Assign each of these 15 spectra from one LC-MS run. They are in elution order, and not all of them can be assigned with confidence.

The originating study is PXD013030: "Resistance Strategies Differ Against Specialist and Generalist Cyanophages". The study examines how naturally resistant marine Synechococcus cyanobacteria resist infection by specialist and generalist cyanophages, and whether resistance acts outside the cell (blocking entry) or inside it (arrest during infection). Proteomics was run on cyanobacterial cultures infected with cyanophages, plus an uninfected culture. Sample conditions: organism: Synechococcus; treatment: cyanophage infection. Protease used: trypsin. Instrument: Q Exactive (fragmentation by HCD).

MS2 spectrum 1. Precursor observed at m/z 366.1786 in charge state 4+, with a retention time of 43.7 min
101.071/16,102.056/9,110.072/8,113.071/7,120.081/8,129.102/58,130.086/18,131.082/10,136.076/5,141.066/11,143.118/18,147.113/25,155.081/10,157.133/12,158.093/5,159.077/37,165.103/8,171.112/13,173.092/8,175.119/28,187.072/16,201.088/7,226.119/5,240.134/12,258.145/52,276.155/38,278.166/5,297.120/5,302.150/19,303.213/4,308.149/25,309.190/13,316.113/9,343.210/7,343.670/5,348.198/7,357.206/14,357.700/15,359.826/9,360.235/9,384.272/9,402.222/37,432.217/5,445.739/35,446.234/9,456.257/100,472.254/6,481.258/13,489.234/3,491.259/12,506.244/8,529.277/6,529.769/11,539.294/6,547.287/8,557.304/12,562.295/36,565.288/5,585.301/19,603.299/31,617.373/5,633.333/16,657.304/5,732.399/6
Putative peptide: DAEANASADKEK[+57.0215]R 60% or DAEANASADK[+57.0215]EKR 10% or DAEANASADKE[+57.0215]KR 5%
Localization is not certain.
Peak labels for the leading candidate: imm(E) (102.056), y1-NH3 (158.093), a2 (159.077), y1 (175.119), b2 (187.072), y4^2 (309.190), b3 (316.113), y2-NH3 (343.210), y5-H2O^2 (357.700), y2 (360.235), y6^2 (402.222), y7^2 (445.739), y3-NH3 (472.254), y8^2 (481.258), y9-H2O^2 (529.277), y9-NH3^2 (529.769), y10-NH3^2 (565.288), y4 (617.373), y5 (732.399)

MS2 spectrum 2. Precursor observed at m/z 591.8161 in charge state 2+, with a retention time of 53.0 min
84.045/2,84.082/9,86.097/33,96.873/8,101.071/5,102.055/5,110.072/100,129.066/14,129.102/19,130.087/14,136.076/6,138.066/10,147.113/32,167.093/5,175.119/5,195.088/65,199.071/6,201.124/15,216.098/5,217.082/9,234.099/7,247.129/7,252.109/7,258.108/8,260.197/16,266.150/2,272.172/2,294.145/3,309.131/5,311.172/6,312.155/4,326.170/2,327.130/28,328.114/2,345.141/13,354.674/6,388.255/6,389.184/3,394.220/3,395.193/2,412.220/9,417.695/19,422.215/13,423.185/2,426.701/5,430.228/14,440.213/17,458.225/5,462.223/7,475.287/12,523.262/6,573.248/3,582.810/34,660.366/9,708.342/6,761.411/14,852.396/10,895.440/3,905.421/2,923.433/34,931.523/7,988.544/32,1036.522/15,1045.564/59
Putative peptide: HGGGLTGQSGAIK 99%
Elemental formula: C49H83N17O17
Peak labels: imm(Q-NH3) (84.045), imm(K-NH3) (84.082), imm(L/I) (86.097), imm(Q) (101.071), imm(H) (110.072), internal-GA (129.066), y1-H2O (129.102), y1-NH3 (130.087), y1 (147.113), a2 (167.093), b2 (195.088), internal-QS (216.098), b3-H2O (234.099), b3 (252.109), y2 (260.197), b4 (309.131), b8^2 (354.674), y4 (388.255), b9-H2O^2 (389.184), a5 (394.220), b10-H2O^2 (417.695), b5 (422.215), b10^2 (426.701), b11^2 (462.223), y5 (475.287), b6 (523.262), precursor-H2O^2 (582.810), y7 (660.366), b8 (708.342), y8 (761.411), b10 (852.396), a11 (895.440), b11-H2O (905.421), b11 (923.433), y10 (931.523), y11 (988.544), b12 (1036.522), y12 (1045.564)

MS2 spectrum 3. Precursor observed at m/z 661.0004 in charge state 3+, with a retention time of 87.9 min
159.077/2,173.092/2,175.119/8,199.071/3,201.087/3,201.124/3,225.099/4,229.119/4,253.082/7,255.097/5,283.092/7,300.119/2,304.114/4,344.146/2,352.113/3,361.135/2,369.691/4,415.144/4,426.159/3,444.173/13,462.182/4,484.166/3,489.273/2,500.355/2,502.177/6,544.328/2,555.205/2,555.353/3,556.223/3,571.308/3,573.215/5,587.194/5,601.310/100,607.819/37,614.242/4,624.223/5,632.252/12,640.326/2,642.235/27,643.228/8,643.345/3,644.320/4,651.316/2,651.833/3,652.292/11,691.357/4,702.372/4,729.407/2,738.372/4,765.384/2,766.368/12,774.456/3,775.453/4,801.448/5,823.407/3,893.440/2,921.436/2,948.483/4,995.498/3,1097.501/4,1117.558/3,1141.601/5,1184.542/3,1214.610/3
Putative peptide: M[+15.9949]RDHPIPPVTEPQQYR isolated at M+1 50%
Peak labels: y1 (175.119), b3-H2O^2 (201.087), b4 (556.223), y10^2 (607.819), y5 (691.357), b6-CH4SO (702.372), a6 (738.372), b6 (766.368), y7 (921.436), y9 (1117.558), y10 (1214.610)

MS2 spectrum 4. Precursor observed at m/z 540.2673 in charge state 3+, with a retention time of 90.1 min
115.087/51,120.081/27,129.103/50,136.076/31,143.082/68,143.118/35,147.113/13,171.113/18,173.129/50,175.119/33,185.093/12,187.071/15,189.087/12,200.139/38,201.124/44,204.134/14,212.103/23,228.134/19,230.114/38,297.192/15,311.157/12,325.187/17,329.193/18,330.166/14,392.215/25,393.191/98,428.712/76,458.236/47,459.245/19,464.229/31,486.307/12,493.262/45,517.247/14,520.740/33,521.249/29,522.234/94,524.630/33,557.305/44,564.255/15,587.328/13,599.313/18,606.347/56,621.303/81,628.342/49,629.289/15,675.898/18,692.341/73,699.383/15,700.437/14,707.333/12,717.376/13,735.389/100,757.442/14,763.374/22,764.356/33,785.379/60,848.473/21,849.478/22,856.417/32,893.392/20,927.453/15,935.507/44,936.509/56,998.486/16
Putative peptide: GLK[+57.0215]NEADAAAVEAM[+15.9949]R 40% or [+57.0215]-GLKNEADAAAVEAM[+15.9949]R 15% or GLKNE[+57.0215]ADAAAVEAM[+15.9949]R 10%
Localization is not certain.
Peak labels for the leading candidate: a2 (143.118), b2 (171.113), y1 (175.119), y5^2 (311.157), y3-CH4SO (329.193), y3 (393.191), b8^2 (428.712), y4-CH4SO (458.236), b9^2 (464.229), y4 (522.234), y5-CH4SO (557.305), b5 (599.313), y5 (621.303), y6-CH4SO (628.342), y6 (692.341), y7-CH4SO (699.383), y7 (763.374), b7 (785.379), b8 (856.417), b9 (927.453), b10 (998.486)

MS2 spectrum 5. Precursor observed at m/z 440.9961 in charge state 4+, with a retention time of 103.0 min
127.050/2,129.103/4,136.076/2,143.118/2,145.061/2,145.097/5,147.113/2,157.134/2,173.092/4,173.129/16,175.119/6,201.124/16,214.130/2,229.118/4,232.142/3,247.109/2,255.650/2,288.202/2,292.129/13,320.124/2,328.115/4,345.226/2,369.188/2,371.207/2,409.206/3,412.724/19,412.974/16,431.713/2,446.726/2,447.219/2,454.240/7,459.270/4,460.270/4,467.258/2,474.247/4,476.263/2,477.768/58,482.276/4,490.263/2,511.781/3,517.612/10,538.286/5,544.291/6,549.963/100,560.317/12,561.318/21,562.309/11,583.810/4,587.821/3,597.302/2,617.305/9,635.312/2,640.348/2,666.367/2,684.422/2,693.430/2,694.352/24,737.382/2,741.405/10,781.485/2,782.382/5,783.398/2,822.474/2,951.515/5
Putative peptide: IPDRLPDGRPAVPW[+15.9949]R 70% or IPDRLPDGRPAVP[+15.9949]WR 5%
Localization is not certain.
Peak labels for the leading candidate: y1 (175.119), internal-GR (214.130), internal-PDR (369.188), y6^2 (371.207), y14^4 (412.724), y14^4 13C (412.974), y3 (474.247), y8^2 (477.768), b4 (482.276), y13^3 (517.612), y14^3 (549.963), y10^2 (583.810), y11^2 (640.348), internal-PDRLPD (694.352), y6 (741.405)

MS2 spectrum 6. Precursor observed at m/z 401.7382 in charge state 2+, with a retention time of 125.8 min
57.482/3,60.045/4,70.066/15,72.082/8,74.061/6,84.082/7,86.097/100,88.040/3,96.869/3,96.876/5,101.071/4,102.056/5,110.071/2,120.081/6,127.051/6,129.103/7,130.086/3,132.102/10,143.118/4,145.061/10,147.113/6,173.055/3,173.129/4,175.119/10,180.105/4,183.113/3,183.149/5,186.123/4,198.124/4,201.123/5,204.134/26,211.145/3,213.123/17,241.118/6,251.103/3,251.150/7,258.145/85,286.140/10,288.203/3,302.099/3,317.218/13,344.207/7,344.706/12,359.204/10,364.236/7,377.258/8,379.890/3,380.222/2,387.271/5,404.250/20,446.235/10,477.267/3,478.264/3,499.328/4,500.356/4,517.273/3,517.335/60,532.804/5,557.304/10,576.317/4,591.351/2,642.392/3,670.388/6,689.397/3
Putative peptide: [+57.0215]-DILSIGK 80% or D[+57.0215]ILSIGK 5%
Localization is not certain.
Peak labels for the leading candidate: imm(S) (60.045), imm(K-NH3) (84.082), imm(L/I) (86.097), imm(D) (88.040), y1-H2O (129.103), y1-NH3 (130.086), a1 (145.061), y1 (147.113), b1 (173.055), internal-LS-CO (173.129), internal-LS-H2O (183.113), y2-H2O (186.123), internal-LS (201.123), y2 (204.134), a2 (258.145), b2 (286.140), y3 (317.218), y4 (404.250), y5-H2O (499.328), y5 (517.335)

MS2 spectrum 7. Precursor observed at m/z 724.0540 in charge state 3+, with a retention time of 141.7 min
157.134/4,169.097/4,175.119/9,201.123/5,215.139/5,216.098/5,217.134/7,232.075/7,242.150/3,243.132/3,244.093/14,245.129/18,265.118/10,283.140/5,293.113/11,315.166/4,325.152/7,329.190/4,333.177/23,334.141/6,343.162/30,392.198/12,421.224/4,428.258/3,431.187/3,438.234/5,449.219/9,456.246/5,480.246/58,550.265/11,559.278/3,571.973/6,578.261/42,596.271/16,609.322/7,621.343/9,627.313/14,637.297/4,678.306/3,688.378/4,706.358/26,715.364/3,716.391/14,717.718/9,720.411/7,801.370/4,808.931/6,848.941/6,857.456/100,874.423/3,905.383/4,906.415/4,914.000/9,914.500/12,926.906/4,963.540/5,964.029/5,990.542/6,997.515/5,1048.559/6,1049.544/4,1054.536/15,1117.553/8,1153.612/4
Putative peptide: QDVIPGQPTQLSFTATRPGR isolated at M+1 90%
Elemental formula: C94H153N29O30
Peak labels: y1 (175.119), a2 (216.098), b2 (244.093), internal-PGQ (283.140), a3 (315.166), b3-H2O (325.152), y3 (329.190), b3 (343.162), b4-H2O (438.234), b4 (456.246), y13^2 (716.391), precursor-H2O^3 (717.718), y15^2 (808.931), y16-NH3^2 (848.941), y16^2 (857.456), y17^2 (914.000), y17^2 13C (914.500), y18^2 (963.540)

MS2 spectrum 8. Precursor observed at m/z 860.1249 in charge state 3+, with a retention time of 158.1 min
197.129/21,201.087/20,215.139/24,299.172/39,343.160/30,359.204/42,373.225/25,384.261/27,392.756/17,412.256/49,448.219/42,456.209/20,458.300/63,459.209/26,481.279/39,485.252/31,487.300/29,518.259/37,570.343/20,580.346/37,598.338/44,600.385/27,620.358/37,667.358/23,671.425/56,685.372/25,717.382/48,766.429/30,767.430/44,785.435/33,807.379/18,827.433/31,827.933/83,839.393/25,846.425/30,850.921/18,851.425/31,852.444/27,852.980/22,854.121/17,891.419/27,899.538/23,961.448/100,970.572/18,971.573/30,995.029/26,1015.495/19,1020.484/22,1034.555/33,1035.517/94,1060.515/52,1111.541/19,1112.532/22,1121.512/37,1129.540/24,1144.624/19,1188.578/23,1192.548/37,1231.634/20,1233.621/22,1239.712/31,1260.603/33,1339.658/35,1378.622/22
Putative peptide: ITEDLW[+15.9949]THVVEPATADLALKPSR 60% or ITEDLWTH[+15.9949]VVEPATADLALKPSR 10%
Localization is not certain.
Peak labels for the leading candidate: b2-H2O (197.129), b2 (215.139), y3 (359.204), y7^2 (392.756), internal-PATAD (456.209), b4 (459.209), y4 (487.300), y5 (600.385), y12^2 (620.358), y6 (671.425), precursor-H2O^3 (854.121), y8 (899.538), y9 (970.572), y18-H2O^2 (995.029), b9 (1111.541), y12 (1239.712), b11 (1339.658)

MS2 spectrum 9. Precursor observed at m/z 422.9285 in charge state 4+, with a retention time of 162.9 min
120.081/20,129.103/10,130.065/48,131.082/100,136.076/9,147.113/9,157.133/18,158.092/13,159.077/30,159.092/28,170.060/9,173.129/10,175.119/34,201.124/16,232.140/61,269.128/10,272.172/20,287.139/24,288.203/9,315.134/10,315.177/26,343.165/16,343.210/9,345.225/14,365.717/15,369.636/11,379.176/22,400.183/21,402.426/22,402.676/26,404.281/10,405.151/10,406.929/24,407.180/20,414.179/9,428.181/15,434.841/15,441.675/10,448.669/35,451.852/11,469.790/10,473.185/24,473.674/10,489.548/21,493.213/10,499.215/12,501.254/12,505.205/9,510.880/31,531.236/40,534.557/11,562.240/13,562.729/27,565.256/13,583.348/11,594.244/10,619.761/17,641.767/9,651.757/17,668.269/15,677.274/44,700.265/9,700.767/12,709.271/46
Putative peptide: SAIDDLQDVEWM[+15.9949]GR with a calcium ion in place of two protons (+37.947 Da); the site is not settled 90%
Peak labels: a2 (131.082), y1-NH3 (158.092), b2 (159.077), imm(W) (159.092), y1 (175.119), y2 (232.140), y3-CH4SO (315.177), y3 (379.176), precursor-CH4SO^4 (406.929), precursor-CH4SO^4 13C (407.180), y7-CH4SO^2 (441.675), y7^2 (473.674), y4-CH4SO (501.254), y4 (565.256), y9^2 (594.244), y10-CH4SO^2 (619.761), y10^2 (651.757), y5-NH3 (677.274), y11-H2O^2 (700.265), y11-H2O^2 13C (700.767), y11^2 (709.271)

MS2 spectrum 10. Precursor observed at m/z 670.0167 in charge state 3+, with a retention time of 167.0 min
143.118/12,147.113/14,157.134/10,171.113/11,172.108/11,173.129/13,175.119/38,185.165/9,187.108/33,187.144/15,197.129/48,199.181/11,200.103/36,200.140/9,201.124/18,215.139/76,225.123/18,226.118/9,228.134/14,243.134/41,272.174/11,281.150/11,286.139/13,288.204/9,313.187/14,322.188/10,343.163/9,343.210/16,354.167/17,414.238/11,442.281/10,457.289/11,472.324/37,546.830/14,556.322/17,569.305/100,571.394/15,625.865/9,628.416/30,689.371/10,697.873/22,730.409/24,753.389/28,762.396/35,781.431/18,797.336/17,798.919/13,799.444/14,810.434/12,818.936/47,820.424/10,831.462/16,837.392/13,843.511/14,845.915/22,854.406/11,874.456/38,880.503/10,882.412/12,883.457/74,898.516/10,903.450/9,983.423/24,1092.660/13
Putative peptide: EIELEDH[+57.0215]IENTGVALIR 50% or EIELED[+57.0215]HIENTGVALIR 10% or EIELEDHIE[+57.0215]NTGVALIR 10%
Localization is not certain.
Peak labels for the leading candidate: internal-VA-CO (143.118), internal-VA (171.113), y1 (175.119), a2 (215.139), b2-H2O (225.123), internal-GVA (228.134), b2 (243.134), y2 (288.204), b3-H2O (354.167), y4 (472.324), y5 (571.394), y6 (628.416), y12^2 (697.873), y13-H2O^2 (753.389), y13^2 (762.396), y14^2 (818.936), y8 (843.511), y15-H2O^2 (874.456), y15^2 (883.457)

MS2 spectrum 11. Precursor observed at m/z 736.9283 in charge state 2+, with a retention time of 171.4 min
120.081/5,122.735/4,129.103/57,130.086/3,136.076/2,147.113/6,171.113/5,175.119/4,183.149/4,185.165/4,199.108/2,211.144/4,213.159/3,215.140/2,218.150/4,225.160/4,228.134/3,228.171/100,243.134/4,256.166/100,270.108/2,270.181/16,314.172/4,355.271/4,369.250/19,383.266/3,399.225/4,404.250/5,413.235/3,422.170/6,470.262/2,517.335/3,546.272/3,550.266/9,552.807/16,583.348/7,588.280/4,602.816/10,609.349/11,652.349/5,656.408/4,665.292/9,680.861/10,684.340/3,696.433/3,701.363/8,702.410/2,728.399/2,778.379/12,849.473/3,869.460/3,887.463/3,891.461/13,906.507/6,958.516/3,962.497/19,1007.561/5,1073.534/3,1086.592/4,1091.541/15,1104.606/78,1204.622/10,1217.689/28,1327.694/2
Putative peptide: [+57.0215]-VVLPTGFNAISVAK 65%
Peak labels: imm(F) (120.081), a1 (129.103), y1-NH3 (130.086), y1 (147.113), internal-VA (171.113), internal-LP-CO (183.149), internal-VL-CO (185.165), internal-PT (199.108), internal-LP (211.144), internal-VL (213.159), y2 (218.150), a2 (228.171), b2 (256.166), b3 (369.250), y4 (404.250), y5 (517.335), y11^2 (552.807), internal-PTGFNA (588.280), y12^2 (609.349), y7 (702.410), y9 (906.507), y10 (1007.561), y11-H2O (1086.592), y11 (1104.606), y12 (1217.689)

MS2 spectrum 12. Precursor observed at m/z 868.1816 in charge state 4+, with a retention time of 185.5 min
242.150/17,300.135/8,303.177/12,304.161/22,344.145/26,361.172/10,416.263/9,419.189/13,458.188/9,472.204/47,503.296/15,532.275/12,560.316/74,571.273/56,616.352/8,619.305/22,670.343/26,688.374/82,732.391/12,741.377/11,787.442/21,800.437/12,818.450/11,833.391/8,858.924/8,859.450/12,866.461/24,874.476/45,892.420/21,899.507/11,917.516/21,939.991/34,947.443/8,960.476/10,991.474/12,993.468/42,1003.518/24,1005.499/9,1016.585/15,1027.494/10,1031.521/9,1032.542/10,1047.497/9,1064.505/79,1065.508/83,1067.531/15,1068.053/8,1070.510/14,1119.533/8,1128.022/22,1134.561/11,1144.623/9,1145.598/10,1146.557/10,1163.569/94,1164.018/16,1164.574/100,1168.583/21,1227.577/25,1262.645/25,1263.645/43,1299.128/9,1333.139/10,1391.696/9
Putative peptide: MK[+57.0215]SVITTVVGAADSASRFPSASDMESVQGSIQR 45% or [+57.0215]-MKSVITTVVGAADSASRFPSASDMESVQGSIQR 10% or M[+57.0215]KSVITTVVGAADSASRFPSASDMESVQGSIQR 10%
Localization is not certain.
Peak labels for the leading candidate: b2-NH3 (300.135), y2 (303.177), y3 (416.263), internal-PSASD (458.188), y4 (503.296), y5 (560.316), b5 (616.352), y6 (688.374), y7 (787.442), b7-H2O (800.437), b7 (818.450), b17^2 (866.461), y8 (874.476), b8-H2O (899.507), b8 (917.516), b18^2 (939.991), y18^2 (991.474), y9 (1003.518), b9 (1016.585), y20^2 (1070.510), y21^2 (1128.022), y10 (1134.561), b23^2 (1168.583), y24^2 (1227.577), b26-H2O^2 (1333.139)

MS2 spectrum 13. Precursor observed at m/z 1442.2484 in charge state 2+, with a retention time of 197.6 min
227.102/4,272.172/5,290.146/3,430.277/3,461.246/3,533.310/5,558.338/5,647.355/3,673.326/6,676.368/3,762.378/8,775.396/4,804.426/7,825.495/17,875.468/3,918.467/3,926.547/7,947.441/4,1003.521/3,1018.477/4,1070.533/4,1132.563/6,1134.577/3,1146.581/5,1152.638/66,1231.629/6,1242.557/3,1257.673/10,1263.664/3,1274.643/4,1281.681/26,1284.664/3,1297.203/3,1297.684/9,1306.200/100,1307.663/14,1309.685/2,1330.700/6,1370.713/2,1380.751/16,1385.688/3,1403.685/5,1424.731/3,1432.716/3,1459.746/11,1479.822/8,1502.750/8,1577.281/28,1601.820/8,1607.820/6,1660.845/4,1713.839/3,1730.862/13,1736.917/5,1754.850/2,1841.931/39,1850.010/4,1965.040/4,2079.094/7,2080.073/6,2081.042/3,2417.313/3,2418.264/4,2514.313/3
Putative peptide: AAEPPPLQNDLQEVVEPETPAVQAALR isolated at M+1 99%
Elemental formula: C126H204N34O43
Peak labels: internal-EP (227.102), y4 (430.277), internal-PPPLQ (533.310), y5 (558.338), internal-PPPLQN (647.355), b7 (676.368), b8 (804.426), y8 (825.495), b9 (918.467), y9 (926.547), b11 (1146.581), y11 (1152.638), y23^2 (1257.673), y12-H2O (1263.664), b12 (1274.643), y12 (1281.681), y24-NH3^2 (1297.684), y24^2 (1306.200), y25^2 (1370.713), y13 (1380.751), b13 (1403.685), y14 (1479.822), b14 (1502.750), b15 (1601.820), b16-NH3 (1713.839), b16 (1730.862), y16 (1736.917), y17 (1850.010), y18 (1965.040), y19 (2079.094), y23 (2514.313)

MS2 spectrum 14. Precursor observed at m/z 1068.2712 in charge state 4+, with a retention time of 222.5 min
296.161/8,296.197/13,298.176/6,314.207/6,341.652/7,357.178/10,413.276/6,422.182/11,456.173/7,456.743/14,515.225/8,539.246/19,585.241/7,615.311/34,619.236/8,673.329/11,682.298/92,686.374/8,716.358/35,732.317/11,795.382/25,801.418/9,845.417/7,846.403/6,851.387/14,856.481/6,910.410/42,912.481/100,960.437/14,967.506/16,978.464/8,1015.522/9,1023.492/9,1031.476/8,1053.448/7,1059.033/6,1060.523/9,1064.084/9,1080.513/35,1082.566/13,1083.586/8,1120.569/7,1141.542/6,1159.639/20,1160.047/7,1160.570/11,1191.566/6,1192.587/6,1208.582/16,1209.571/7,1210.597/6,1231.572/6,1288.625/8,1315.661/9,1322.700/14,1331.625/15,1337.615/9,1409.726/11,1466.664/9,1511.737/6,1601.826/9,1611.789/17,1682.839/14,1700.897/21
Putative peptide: VTLVSESEGLN[+0.9840]KTIEVPDDQYILDAAEEQGIDLPYSC[+57.0215]R isolated at M+2 90%
Elemental formula: C184H291N45O69S
Peak labels: b3-H2O (296.197), b3 (314.207), y5^2 (341.652), b4 (413.276), y3 (422.182), internal-PDDQ (456.173), y4 (585.241), internal-PDDQY (619.236), y5 (682.298), internal-PDDQYI (732.317), y6 (795.382), b15^2 (801.418), b8 (845.417), y7 (910.410), b10 (1015.522), y8 (1023.492), y9 (1080.513), y10 (1208.582), y11 (1337.615), y12 (1466.664), b15 (1601.826), b16 (1700.897)

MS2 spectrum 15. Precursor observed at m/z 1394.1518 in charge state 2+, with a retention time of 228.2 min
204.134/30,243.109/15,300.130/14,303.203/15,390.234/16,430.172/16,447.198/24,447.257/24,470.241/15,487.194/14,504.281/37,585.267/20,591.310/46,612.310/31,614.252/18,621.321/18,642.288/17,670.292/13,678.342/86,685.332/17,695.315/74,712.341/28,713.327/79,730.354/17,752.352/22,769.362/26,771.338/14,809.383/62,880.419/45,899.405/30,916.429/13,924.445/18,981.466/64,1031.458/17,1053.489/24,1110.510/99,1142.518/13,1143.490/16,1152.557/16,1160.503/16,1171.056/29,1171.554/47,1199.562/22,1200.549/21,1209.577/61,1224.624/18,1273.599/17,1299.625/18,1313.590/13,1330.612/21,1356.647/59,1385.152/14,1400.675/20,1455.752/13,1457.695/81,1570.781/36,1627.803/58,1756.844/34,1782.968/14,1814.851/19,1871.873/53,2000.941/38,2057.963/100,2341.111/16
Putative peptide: no confident match